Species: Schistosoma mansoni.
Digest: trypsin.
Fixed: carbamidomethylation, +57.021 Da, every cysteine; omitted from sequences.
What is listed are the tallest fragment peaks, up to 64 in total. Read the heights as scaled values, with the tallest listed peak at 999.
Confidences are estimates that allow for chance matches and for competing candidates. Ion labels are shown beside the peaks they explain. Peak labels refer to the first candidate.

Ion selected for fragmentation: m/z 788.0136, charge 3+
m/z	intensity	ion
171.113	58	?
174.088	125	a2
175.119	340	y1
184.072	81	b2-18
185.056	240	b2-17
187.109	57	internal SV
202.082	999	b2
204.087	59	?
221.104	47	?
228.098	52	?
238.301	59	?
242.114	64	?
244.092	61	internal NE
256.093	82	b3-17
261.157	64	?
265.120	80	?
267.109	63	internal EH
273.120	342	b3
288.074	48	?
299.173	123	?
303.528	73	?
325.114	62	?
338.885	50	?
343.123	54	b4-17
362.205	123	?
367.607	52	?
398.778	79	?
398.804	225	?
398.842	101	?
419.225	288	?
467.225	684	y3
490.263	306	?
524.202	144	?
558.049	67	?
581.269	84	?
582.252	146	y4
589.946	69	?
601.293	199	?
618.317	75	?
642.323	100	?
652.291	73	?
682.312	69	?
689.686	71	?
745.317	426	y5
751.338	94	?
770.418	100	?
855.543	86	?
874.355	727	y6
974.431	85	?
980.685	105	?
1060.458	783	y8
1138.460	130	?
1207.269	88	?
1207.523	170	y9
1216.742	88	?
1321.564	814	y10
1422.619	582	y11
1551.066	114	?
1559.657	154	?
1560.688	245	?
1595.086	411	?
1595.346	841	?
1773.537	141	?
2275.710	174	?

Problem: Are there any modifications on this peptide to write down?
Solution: No, nothing to report.

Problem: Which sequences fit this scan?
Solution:
#1 SNASTVNEHTNFSVEYDYER (prob. 99%)

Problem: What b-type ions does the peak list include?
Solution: b2 and b3.

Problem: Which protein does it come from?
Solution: FFD domain-containing protein (A0A5K4F8M9), residues 307 to 326.

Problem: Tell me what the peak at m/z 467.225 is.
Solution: m/z 467.225 is labelled y3, which refers to the last 3 residues (YER), charge 1+.